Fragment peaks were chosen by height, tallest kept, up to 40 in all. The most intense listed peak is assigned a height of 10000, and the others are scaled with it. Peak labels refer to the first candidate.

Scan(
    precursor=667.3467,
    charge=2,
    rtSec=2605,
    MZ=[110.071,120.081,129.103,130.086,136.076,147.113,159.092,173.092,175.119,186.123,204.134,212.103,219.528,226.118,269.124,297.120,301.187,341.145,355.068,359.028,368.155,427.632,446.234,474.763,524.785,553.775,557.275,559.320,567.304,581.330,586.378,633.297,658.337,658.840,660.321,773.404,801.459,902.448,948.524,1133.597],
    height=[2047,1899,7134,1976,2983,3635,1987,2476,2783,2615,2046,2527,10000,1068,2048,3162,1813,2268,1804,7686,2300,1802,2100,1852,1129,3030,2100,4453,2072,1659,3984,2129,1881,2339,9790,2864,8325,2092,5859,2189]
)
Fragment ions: 120.081 F immonium; 173.092 a2; 175.119 y1; 297.120 b4-18; 368.155 b5-18; 446.234 y4; 474.763 y8^2+; 559.320 y5; 567.304 y11^2+; 658.337 precursor-18^2+; 658.840 precursor-17^2+; 801.459 y7; 948.524 y8; 1133.597 y11
Sequence: EAGGAFGK[Carbamidomethyl]LEAAR
Reliability: 75%
Other contenders: something unlisted - 25%

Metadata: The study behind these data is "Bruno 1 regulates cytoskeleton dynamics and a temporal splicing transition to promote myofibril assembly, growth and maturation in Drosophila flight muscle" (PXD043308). Source species: Drosophila melanogaster. Sample details: material: flight muscle. Peptides were generated by digestion with trypsin. For these measurements the instrument was Q Exactive HF and fragmentation was done by HCD.